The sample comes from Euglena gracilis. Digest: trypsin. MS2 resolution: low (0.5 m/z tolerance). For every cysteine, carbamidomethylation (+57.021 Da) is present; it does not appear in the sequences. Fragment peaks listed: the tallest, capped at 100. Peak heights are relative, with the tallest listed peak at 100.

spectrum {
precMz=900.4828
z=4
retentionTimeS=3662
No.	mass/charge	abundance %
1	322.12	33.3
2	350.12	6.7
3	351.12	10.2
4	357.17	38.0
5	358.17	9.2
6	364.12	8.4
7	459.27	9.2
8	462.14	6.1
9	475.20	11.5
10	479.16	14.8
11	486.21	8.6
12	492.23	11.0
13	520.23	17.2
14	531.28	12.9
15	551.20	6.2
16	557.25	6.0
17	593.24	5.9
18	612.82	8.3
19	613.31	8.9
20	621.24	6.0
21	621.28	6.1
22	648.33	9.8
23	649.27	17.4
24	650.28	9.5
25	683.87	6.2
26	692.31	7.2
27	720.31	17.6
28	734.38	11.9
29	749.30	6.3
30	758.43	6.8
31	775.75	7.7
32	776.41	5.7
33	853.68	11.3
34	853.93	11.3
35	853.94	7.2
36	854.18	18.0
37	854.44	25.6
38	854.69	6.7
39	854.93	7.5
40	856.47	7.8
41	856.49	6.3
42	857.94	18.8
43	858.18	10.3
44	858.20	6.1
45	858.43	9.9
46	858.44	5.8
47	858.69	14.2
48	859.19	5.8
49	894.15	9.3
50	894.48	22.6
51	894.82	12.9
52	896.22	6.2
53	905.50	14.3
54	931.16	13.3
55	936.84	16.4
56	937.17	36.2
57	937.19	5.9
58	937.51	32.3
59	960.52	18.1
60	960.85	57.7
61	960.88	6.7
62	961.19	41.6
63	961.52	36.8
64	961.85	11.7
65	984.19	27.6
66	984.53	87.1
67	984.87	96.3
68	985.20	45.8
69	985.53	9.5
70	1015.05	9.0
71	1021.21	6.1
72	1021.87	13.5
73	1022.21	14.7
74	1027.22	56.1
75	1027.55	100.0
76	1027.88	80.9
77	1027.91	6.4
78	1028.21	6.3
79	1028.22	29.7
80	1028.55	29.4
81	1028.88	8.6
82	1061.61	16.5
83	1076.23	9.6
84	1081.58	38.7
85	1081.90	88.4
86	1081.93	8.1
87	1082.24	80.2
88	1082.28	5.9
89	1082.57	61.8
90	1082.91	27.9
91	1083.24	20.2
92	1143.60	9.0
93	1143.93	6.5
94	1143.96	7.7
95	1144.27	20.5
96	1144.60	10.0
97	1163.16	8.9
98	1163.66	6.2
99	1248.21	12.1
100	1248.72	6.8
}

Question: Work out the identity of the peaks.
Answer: {"y4": 459.27, "y7": 758.43, "y8": 905.50, "y10": 1061.61, "y10^2": 531.28, "y12^2": 648.33, "y13^2": 683.87, "y14^2": 734.38, "y22^2": 1163.16, "y24^2": 1248.21, "y26^3": 894.48, "y28^3": 960.85, "y30^3": 1027.55, "y31^3": 1081.90, "b3": 357.17, "b4": 520.23, "b5": 649.27, "b6": 720.31, "b18^2 or y27^3": 936.84, "b19-H2O^2 or y29^3": 984.19, "parent-H2O^4": 896.22, "b3+i": 358.17, "b5+i": 650.28}

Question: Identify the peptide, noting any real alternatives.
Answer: GIWYEAAQNAGIGLKEVAIFTAAYGVFEVARGVK 99%

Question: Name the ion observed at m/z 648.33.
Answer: m/z 648.33 is y12^2: the last 12 residues (AYGVFEVARGVK), charge 2+.

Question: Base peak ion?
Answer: The peak at m/z 1027.55 belongs to y30^3, i.e. the last 30 residues (EAAQNAGIGLKEVAIFTAAYGVFEVARGVK), charge 3+.